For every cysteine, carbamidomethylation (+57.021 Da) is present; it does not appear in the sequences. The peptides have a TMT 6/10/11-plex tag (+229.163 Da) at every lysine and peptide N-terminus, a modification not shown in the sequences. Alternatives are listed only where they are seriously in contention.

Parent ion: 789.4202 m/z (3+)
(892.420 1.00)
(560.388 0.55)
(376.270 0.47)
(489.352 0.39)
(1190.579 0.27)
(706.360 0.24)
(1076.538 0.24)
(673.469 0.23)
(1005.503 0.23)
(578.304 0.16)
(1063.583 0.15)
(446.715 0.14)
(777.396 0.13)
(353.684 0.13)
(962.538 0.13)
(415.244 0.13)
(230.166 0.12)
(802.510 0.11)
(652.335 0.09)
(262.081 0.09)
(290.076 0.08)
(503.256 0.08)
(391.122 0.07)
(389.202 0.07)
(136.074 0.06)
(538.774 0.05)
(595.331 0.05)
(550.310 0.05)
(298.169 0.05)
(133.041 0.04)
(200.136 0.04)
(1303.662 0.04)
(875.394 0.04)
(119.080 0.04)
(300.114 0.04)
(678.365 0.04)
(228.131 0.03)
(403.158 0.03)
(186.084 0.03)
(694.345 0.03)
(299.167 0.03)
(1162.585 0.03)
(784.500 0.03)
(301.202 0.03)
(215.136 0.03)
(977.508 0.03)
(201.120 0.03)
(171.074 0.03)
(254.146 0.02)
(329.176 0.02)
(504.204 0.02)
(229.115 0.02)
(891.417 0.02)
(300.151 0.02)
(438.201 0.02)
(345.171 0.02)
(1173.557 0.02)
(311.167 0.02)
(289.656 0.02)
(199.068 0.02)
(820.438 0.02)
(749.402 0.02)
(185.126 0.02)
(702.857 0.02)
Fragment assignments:
- y1, 376.270
- y2, 489.352
- y3, 560.388
- y4, 673.469
- y5, 802.510
- y6, 962.538
- y7, 1063.583
- b1, 301.202
- b2, 415.244
- b3, 578.304
- b4, 706.360
- b5, 777.396
- b6, 892.420
- b7, 1005.503
- b8, 1076.538
- b9, 1190.579
- b10, 1303.662
- y5-H2O, 784.500
- b6-NH3, 875.394
- b9-NH3, 1173.557
- a3, 550.310
- a4, 678.365
- a5, 749.402
- a7, 977.508
- a9, 1162.585
- int LA, 185.126
- int AN, 186.084
- int NI-CO, 200.136
- int DL-CO, 201.120
- int IT, 215.136
- int NI, 228.131
- int DL, 229.115
- int TC, 262.081
- int CE, 290.076
- int LAN, 299.167
- int ADL, 300.151
- int NIT-H2O, 311.167
- int NIT, 329.176
- int TCE, 391.122
- int CEI, 403.158
- int ITCE, 504.204
- immonium C(cam), 133.041
- immonium Y, 136.074
- intact tag, 230.166
First choice: ANYQADLANITCEIAIK
ID confidence: 99%
Molecular formula: C98[13C]8H174N24[15N]2O32S
Precursor mass error: -13.9 ppm
Backbone bonds with an ion: 16 of 16
Observed mass: 2365.239 Da
Residues whose order the peaks leave open: none

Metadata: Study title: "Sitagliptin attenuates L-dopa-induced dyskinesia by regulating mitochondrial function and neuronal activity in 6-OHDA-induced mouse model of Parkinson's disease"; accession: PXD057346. The biological source of the sample is Mus musculus. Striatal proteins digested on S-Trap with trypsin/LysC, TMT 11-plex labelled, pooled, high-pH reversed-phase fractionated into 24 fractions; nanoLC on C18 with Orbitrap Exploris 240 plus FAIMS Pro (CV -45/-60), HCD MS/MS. Sample details: run type: fraction series; material: striatum; mixed conditions: vehicle + L-dopa and sitagliptin + L-dopa; fraction: fraction 03. Protease used: trypsin. Instrument: Orbitrap Exploris 240 (fragmentation by HCD).